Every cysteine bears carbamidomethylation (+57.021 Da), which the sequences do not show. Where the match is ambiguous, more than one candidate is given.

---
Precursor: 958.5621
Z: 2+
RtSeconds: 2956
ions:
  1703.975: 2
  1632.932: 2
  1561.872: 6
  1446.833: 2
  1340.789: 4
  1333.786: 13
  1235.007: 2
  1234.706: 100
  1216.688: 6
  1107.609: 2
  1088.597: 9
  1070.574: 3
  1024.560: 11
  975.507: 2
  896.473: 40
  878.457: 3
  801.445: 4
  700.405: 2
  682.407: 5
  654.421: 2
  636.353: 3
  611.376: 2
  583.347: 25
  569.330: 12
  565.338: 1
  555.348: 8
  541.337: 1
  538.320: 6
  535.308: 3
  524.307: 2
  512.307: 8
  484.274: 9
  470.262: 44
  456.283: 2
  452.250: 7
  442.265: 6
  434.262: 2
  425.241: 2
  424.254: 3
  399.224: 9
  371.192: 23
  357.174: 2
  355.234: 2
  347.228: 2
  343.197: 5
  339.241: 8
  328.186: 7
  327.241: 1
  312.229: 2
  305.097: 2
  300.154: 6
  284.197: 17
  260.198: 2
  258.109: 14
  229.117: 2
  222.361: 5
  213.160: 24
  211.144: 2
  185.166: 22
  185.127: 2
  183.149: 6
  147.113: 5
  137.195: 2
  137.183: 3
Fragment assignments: 147.113 (y1+); 260.198 (y2+); 347.228 (y3+); 434.262 (y4+); 535.308 (y5+); 636.353 (y6+); 896.473 (y8+); 1024.560 (y9+); 569.330 (y10++); 1234.706 (y11+); 1333.786 (y12+); 1561.872 (y14+); 1632.932 (y15+); 1703.975 (y16+); 213.160 (b2+); 284.197 (b3+); 355.234 (b4+); 470.262 (b5+); 583.347 (b6+); 682.407 (b7+); 878.457 (y8-H2O+); 1216.688 (y11-H2O+); 452.250 (b5-H2O+); 565.338 (b6-H2O+); 185.166 (a2+); 327.241 (a4+); 442.265 (a5+); 555.348 (a6+); 654.421 (a7+); 183.149 (PI-CO internal); 185.127 (IA internal); 211.144 (PI internal); 229.117 (DL internal); 258.109 (AAD internal); 300.154 (ADL internal); 328.186 (DLV internal); 339.241 (PIK internal); 371.192 (IAAD internal); 399.224 (ADLV internal); 425.241 (DLVP internal); 700.405 (PIKPYT internal)
Peptide call: VIAADLVPIKPYTTSSLK (almost certain)
Modifications: none
Molecular formula: C89H150N20O26
Calculated mass: 1915.1030 Da
Explained intensity: 85%
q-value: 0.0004
Protein: laccase (SMACR_03641, A0A8S8ZFG7)
Position in protein: 299-316
Taxon: Sordaria macrospora

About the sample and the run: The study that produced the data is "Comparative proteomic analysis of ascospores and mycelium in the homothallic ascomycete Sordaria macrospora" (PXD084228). This sample is of Sordaria macrospora origin. The sample: genotype: wild type; medium: SWG medium. Digestion was done with trypsin. Fragment spectra were generated by HCD and measured on Q Exactive HF.